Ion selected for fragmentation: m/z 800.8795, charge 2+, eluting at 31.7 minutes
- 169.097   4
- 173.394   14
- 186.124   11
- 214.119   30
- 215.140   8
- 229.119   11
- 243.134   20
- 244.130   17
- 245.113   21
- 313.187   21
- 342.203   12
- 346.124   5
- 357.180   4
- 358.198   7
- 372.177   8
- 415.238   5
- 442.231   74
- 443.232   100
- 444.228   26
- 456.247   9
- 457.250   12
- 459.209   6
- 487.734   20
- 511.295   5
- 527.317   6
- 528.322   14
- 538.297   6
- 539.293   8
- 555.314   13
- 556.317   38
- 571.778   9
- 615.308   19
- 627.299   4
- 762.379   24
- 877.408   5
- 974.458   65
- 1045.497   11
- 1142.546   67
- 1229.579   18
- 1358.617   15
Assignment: IEESPAPDFPDEVR
Chance of being right: 99%
Other contenders: nothing close
Chemical formula: C70H105N17O26
Calculated monoisotopic mass: 1599.7417 Da
Precursor mass error: +1.7 ppm
Cleavages seen: 8 of 13
Observed mass: 1599.744 Da
Specificity: one end was not made by the enzyme
Order not shown by the fragments: I1-E2, P10-R14
Explained peaks:
a2	215.14
b2	243.13
int EES	346.12
b3	372.18
b4	459.21
y8^2+	487.73
y10^2+	571.78
y5	615.31
b6	627.30
y6	762.38
y7	877.41
y8	974.46
y9	1045.50
y10	1142.55
y11	1229.58
y12	1358.62

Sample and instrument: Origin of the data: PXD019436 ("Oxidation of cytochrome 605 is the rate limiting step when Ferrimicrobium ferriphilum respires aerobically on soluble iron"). In terms of species, the sample is from Ferrimicrobium acidiphilum DSM 19497. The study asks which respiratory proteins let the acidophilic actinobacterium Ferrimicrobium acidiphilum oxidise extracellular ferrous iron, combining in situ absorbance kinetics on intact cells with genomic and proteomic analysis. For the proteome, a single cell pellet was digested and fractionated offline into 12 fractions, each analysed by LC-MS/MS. Recorded for this sample: run type: fraction series; strain: DSM 19497; material: cells; fraction: basic reverse phase fraction 03. The protease here was trypsin. Data were collected with HCD fragmentation on Orbitrap Fusion.